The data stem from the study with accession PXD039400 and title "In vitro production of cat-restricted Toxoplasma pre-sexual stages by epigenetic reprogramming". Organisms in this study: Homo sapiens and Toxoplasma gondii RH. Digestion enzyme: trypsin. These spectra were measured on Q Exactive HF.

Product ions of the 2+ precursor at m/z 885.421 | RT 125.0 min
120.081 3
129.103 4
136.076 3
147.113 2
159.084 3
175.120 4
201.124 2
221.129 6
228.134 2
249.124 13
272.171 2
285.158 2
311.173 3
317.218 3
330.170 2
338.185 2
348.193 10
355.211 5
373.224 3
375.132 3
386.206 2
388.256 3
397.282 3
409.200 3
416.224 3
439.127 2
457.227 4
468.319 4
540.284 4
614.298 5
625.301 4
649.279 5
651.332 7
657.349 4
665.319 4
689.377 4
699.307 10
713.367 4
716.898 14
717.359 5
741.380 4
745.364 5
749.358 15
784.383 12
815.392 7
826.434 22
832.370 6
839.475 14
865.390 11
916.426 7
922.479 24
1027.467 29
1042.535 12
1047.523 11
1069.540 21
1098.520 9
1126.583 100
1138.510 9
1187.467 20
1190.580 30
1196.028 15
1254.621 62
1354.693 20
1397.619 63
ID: KPFPLC(cam)YDGFEPSGR (0.90)
PTMs: carbamidomethylation on C6
Monoisotopic mass: 1768.8243 Da
Bonds covered: 6 of 14
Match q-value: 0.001
What each peak is:
y12: 1397.619
y9: 1027.467
y10: 1187.467
y7: 749.358
y12^2+: 699.307
b3-H2O: 355.211
y1: 175.120
y4: 416.224
b3: 373.224
F immonium: 120.081
Y immonium: 136.076
int(C(cam)YD): 439.127